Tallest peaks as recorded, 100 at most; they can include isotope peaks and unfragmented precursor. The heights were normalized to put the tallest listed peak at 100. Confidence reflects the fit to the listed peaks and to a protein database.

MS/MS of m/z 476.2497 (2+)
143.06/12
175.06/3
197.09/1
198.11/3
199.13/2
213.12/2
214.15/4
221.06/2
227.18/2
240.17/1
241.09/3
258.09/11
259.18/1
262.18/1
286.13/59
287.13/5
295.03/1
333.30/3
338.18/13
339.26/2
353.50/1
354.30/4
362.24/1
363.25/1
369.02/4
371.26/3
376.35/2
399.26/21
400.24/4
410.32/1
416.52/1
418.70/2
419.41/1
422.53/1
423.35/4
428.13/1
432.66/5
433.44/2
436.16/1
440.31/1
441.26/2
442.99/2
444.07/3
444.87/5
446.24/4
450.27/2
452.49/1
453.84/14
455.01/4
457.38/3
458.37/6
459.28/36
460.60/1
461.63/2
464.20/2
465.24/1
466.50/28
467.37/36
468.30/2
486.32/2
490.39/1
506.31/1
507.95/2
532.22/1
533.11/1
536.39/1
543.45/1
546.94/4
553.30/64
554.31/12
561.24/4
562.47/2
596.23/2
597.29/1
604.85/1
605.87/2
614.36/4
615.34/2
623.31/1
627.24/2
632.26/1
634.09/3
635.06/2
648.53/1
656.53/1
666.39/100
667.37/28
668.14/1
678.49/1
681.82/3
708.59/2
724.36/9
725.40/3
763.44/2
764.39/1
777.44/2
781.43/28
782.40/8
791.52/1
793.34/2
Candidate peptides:
1. [+57.0215]-LDLSQYR [0.70]
Annotation: a1 at 143.06; y1 at 175.06; a2 at 258.09; b2 at 286.13; y2 at 338.18; a3 at 371.26; b3 at 399.26; b3 M+1 at 400.24; precursor-H2O++ at 467.37; b4 at 486.32; y4 at 553.30; y4 M+1 at 554.31; b5 at 614.36; b5 M+1 at 615.34; y5 at 666.39; y5 M+1 at 667.37; b6 at 777.44; y6 at 781.43; y6 M+1 at 782.40

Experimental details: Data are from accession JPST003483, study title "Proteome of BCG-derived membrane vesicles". Organism of origin: Mycobacterium tuberculosis variant bovis BCG. Conditions of this sample: strain: BCG; material: membrane vesicles; extract: SDS-PAGE in-gel tryptic digest. Digest: trypsin. Instrument | LTQ Orbitrap Velos Pro. MS2 resolution: low (0.5 m/z tolerance).